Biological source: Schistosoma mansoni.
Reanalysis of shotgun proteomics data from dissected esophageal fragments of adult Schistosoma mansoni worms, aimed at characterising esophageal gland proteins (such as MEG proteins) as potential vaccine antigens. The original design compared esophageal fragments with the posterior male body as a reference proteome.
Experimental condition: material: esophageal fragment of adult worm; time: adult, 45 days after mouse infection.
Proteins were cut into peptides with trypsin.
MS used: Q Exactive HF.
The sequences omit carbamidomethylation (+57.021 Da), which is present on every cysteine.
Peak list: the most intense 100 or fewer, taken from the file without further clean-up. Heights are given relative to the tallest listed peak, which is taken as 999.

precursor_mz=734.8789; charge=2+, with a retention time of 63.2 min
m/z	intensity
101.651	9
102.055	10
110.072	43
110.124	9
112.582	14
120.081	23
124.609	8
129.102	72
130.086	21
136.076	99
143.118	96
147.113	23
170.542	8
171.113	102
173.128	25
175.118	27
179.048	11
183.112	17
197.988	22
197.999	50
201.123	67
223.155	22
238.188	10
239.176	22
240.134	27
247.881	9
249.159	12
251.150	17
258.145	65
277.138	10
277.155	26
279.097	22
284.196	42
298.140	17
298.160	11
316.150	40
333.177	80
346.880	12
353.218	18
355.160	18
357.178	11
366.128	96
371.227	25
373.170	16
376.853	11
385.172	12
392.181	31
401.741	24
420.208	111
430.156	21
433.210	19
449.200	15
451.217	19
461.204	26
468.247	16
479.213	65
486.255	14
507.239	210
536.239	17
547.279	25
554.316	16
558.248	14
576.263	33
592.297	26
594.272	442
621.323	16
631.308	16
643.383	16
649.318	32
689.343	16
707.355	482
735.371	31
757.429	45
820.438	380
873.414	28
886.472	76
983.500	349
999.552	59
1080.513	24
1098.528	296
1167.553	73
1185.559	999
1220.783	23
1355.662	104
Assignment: LGISDYLLSSSGEK 0.99
Modifications: none | Theoretical neutral mass: 1467.7457 Da | Mass error: -1.7 ppm | Explained intensity: 83% | Neutral mass: 1467.743 Da | Stretches of unproven order: G12-E13
Ions assigned:
m/z 1185.559: y11
m/z 707.355: y7
m/z 594.272: y6
m/z 820.438: y8
m/z 983.500: y9
m/z 1098.528: y10
m/z 507.239: y5
m/z 420.208: y4
m/z 1355.662: y13
m/z 171.113: b2
m/z 136.076: imm. Y
m/z 143.118: a2
m/z 366.128: int. SDY
m/z 333.177: y3
m/z 1167.553: y11-H2O
m/z 129.102: y1-H2O
m/z 201.123: int. IS
m/z 258.145: y2-H2O
m/z 479.213: int. ISDY
m/z 284.196: b3
m/z 316.150: y3-NH3
m/z 576.263: y6-H2O
m/z 649.318: b6
m/z 392.181: int. DYL
m/z 277.155: int. YL
m/z 371.227: b4
m/z 173.128: int. IS-CO
m/z 1080.513: y10-H2O
m/z 147.113: y1
m/z 279.097: int. DY
m/z 130.086: y1-NH3
m/z 353.218: b4-H2O
m/z 183.112: int. IS-H2O
m/z 468.247: b5-H2O
m/z 621.323: a6
m/z 631.308: b6-H2O
m/z 373.170: int. GISD
m/z 689.343: y7-H2O
m/z 486.255: b5
m/z 249.159: int. YL-CO
m/z 102.055: imm. E